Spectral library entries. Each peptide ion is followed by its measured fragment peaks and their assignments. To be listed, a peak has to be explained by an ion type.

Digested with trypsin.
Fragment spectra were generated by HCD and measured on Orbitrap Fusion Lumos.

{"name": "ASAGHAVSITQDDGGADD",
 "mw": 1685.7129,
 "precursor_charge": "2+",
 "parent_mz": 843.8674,
 "data": [[249.072, 133, "y2"], [301.115, 103, "int(DGGA)"], [416.142, 175, "y5-18"], [434.152, 170, "y5"], [531.169, 114, "y6-18"], [549.179, 139, "y6"], [594.301, 721, "b7"], [664.208, 227, "y7"], [675.807, 97, "b15-17^2"], [681.334, 175, "b8"], [684.315, 220, "b15^2"], [710.828, 135, "b16-18^2"], [719.833, 297, "b16^2"], [720.332, 379, "b16^2 isotope"], [768.840, 91, "b17-17^2"], [776.407, 430, "b9-18"], [777.347, 475, "b17^2"], [777.845, 624, "b17^2 isotope"], [792.265, 238, "y8"], [794.418, 751, "b9"], [834.860, 652, "p-18^2"], [835.357, 1000, "p-17^2"], [876.289, 95, "y9-17"], [893.314, 750, "y9"], [895.466, 345, "b10"], [1006.399, 92, "y10"], [1023.526, 260, "b11"], [1093.430, 391, "y11"], [1138.555, 196, "b12"], [1139.548, 204, "b12 isotope"], [1253.580, 257, "b13"], [1310.601, 139, "b14"], [1311.597, 149, "b14 isotope"], [1367.624, 103, "b15"], [1368.616, 142, "b15 isotope"]]}
How sure: confident, 99%

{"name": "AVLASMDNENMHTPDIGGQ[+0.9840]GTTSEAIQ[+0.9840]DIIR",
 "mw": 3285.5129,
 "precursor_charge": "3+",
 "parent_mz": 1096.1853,
 "data": [[143.118, 929, "a2"], [157.134, 162, "int(LA-28)"], [159.077, 113, "int(AS)"], [171.113, 1000, "b2"], [175.119, 477, "y1"], [185.093, 116, "int(PD-28)"], [185.129, 222, "int(LA)"], [187.072, 105, "int(GQ[+0.9840])"], [213.088, 175, "int(PD)"], [239.114, 136, "int(HT)"], [244.093, 146, "int(NE)"], [254.150, 152, "int(LAS-18)"], [272.160, 151, "int(LAS)"], [284.197, 864, "b3"], [288.204, 134, "y2"], [355.235, 180, "b4"], [401.288, 536, "y3"], [516.315, 271, "y4"], [645.358, 278, "y5"], [758.442, 294, "y6"], [829.480, 517, "y7"], [958.526, 264, "y8"], [1045.556, 540, "y9"], [1146.604, 447, "y10"], [1247.653, 185, "y11"], [1304.674, 545, "y12"], [1458.149, 109, "y27-17^2"], [1490.745, 167, "y14"], [1547.765, 534, "y15"], [1660.852, 262, "y16"], [1872.932, 625, "y18"], [1973.974, 162, "y19"]]}
How sure: probable, 90%

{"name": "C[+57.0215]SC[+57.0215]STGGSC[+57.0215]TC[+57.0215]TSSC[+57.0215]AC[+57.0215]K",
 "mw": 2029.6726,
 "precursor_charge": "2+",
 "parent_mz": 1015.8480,
 "data": [[129.103, 121, "y1-18"], [133.043, 1000, "a1"], [147.113, 142, "y1"], [220.076, 517, "a2"], [230.060, 198, "b2-18"], [232.076, 109, "int(C[+57.0215]A)"], [248.071, 824, "b2"], [262.086, 92, "int(C[+57.0215]T)"], [289.133, 112, "y2-18"], [307.144, 664, "y2"], [331.108, 203, "int(C[+57.0215]ST-18)"], [349.118, 112, "int(C[+57.0215]ST)"], [378.182, 387, "y3"], [390.091, 760, "b3-18"], [406.140, 101, "int(C[+57.0215]STG)"], [408.102, 735, "b3"], [538.213, 603, "y4"], [578.171, 103, "b5-18"], [625.245, 746, "y5"], [712.277, 843, "y6"], [813.325, 630, "y7"], [973.356, 598, "y8"], [1074.403, 565, "y9"], [1234.433, 436, "y10"], [1321.467, 336, "y11"], [1378.487, 477, "y12"], [1435.510, 888, "y13"], [1536.557, 397, "y14"], [1623.591, 275, "y15"]]}
How sure: confident, 99%

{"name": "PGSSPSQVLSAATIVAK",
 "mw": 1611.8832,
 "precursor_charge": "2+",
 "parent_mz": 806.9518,
 "data": [[129.103, 1000, "y1-18"], [130.087, 314, "y1-17"], [147.113, 654, "y1"], [155.082, 454, "b2"], [200.140, 197, "y2-18"], [201.124, 536, "y2-17"], [218.150, 519, "y2"], [230.114, 291, "int(SAA)"], [242.114, 362, "b3"], [301.152, 221, "a4"], [311.135, 416, "b4-18"], [313.151, 282, "int(PSQ)"], [317.219, 346, "y3"], [329.146, 349, "b4"], [740.358, 223, "b8"], [760.457, 364, "y8"], [873.539, 338, "y9"], [972.612, 212, "y10"], [1011.516, 196, "b11"], [1165.587, 448, "b13-18"], [1183.596, 215, "b13"], [1284.758, 371, "y13"]]}
How sure: confident, 99%